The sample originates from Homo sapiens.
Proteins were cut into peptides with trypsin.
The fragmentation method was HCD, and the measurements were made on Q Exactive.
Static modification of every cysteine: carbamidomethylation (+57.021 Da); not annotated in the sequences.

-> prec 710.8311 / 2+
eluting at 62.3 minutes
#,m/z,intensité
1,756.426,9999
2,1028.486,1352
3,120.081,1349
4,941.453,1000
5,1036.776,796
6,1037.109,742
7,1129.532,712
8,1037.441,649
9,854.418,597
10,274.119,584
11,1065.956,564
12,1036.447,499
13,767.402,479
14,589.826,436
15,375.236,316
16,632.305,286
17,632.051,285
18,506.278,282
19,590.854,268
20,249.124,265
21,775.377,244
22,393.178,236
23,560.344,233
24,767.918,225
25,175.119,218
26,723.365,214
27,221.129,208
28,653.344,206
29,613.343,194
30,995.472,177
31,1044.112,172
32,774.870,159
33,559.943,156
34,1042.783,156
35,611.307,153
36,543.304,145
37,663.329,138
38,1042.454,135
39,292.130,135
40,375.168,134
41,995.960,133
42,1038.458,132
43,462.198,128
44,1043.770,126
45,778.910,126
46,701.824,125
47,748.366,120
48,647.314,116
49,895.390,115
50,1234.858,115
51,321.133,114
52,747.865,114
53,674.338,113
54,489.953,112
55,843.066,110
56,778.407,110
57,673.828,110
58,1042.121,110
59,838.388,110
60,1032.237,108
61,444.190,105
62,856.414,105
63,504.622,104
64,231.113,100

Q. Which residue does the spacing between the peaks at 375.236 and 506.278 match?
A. The gap comes to 131.042. The residue that fits is methionine (M), residue mass 131.040.

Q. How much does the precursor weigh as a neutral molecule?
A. A neutral mass of 1419.648 Da follows from (m/z − 1.00728) × 2.

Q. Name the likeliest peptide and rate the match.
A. GSFTSSSNFMSIR (firm, 99%)

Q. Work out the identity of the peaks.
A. 120.081 is immonium F, 175.119 is y1, 274.119 is b3-H2O, 292.130 is b3, 375.168 is b4-H2O, 375.236 is y3, 393.178 is b4, 462.198 is b5-H2O, 506.278 is y4, 653.344 is y5, 701.824 is p-H2O^2+, 854.418 is y7, 941.453 is y8, 1028.486 is y9, 1129.532 is y10

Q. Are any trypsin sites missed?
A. No missed cleavages.

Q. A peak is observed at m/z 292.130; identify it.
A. What appears at m/z 292.130 is b3, namely the first 3 residues (GSF), charge 1+.